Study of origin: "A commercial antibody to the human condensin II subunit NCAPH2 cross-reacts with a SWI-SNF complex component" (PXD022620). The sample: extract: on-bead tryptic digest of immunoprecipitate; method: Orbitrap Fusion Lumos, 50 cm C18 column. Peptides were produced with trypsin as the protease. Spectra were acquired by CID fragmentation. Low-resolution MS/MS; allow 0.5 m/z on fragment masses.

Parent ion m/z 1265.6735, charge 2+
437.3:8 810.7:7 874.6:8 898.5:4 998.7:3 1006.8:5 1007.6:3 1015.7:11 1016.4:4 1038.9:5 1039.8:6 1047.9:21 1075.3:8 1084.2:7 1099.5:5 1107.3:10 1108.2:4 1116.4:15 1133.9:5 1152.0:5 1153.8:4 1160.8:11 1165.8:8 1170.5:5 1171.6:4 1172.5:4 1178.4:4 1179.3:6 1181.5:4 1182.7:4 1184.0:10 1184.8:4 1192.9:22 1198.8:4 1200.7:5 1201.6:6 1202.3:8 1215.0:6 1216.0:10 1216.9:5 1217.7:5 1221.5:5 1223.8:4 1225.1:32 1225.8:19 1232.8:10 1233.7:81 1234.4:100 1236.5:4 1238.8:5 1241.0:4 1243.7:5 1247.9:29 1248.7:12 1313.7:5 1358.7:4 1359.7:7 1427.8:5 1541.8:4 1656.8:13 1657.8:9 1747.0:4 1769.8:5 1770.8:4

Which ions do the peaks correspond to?
874.6 = y7+; 1747.0 = y15+; 1047.9 = y18++ +PSY; 1116.4 = y19++ +H; 1165.8 = y20++ +V; 437.3 = b4+; 898.5 = b8+; 1099.5 = b10+ +SN; 1313.7 = b12+ +TL; 1427.8 = b13+ +N; 1541.8 = b14+ +N; 1656.8 = b15+ +D; 1769.8 = b16+ +I; 1015.7 = b18++ +M(ox)L; 1192.9 = b21++ +IKL; 1107.3 = y19-H2O++; 1182.7 = b11-H2O+; 1657.8 = b15+ isotope; 1770.8 = b16+ isotope

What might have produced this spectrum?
{"SIVHPSYNSNTLNNDIM(ox)LIKLK": "99%"}